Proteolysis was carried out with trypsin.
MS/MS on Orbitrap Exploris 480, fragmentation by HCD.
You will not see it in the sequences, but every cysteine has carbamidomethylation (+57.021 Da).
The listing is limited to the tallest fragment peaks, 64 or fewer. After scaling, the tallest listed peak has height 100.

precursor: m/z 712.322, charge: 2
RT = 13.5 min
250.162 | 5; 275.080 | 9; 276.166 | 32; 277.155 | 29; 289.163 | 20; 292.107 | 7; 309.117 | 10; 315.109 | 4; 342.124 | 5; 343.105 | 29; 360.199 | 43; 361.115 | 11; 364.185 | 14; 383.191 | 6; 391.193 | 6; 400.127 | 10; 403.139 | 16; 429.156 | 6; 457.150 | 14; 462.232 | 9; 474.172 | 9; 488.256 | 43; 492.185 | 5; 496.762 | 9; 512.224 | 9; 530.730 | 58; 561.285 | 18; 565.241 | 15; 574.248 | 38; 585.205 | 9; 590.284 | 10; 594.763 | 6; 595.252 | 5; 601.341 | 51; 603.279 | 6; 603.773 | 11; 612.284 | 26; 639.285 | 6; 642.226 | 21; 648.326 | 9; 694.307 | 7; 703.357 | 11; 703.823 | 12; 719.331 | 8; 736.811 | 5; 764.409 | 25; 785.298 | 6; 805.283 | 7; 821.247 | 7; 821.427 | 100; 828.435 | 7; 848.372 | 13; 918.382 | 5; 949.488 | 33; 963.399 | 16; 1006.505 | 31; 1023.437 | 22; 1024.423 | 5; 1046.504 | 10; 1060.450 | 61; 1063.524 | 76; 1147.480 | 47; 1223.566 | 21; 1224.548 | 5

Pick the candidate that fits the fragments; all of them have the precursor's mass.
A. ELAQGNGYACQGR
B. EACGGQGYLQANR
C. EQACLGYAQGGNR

Pick B, EACGGQGYLQANR. b and y ion matches: 1 for A, 12 for B and 2 for C.

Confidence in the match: 0.99
Peaks accounted for: {"821.427": "y_7", "1063.524": "y_10", "601.341": "y_5", "488.256": "y_4", "360.199": "y_3", "949.488": "y_8", "1006.505": "y_9", "277.155": "int YL", "343.105": "b_3-H2O", "612.284": "y_11^2", "764.409": "y_6", "1223.566": "y_11", "642.226": "b_7-H2O", "289.163": "y_2", "403.139": "int CGGQ", "457.150": "b_5-H2O", "703.823": "precursor-NH3^2", "603.773": "y_11-NH3^2", "361.115": "b_3", "1046.504": "y_10-NH3", "400.127": "b_4-H2O", "275.080": "int CGG", "585.205": "b_6-H2O", "462.232": "int QGYL", "805.283": "b_8-H2O", "639.285": "y_12-NH3^2", "918.382": "b_9-H2O"}